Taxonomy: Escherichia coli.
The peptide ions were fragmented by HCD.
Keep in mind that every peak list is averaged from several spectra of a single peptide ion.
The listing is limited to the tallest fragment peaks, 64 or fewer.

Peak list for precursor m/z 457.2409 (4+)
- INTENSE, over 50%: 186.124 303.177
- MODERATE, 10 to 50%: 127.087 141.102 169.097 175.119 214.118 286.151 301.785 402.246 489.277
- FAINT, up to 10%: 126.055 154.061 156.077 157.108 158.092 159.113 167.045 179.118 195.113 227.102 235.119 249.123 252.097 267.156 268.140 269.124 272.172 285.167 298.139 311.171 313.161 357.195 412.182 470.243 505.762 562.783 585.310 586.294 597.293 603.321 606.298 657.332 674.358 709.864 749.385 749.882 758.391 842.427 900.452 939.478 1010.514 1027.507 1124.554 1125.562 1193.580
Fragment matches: {"175.119": "y1", "303.177": "y2", "402.246": "y3", "489.277": "y4", "603.321": "y5", "674.358": "y6", "900.452": "y8", "1125.562": "y10", "709.864": "y12++", "758.391": "y13++", "214.118": "b2", "311.171": "b3", "157.108": "y1-H2O", "158.092": "y1-NH3", "285.167": "y2-H2O", "286.151": "y2-NH3", "585.310": "y5-H2O", "586.294": "y5-NH3", "657.332": "y6-NH3", "749.385": "y13-H2O++", "749.882": "y13-NH3++", "186.124": "a2", "195.113": "internal-PP", "227.102": "internal-PE", "235.119": "internal-PH", "298.139": "internal-PEA", "412.182": "internal-PEAN"}
Likeliest peptide: NVPPHRPQPEANSVQR
Estimated confidence: very high
Other contenders: nothing close
Mods: none | Calculated mass: 1824.9343 Da | Matched intensity: 70% | Cleavages seen: 11 of 15 | From protein: Nicotinate-nucleotide adenylyltransferase (nadD, P0A752) | Location: 41-56 | Order taken from the database: N1-V2, H5-R6, P7-Q8, P9-E10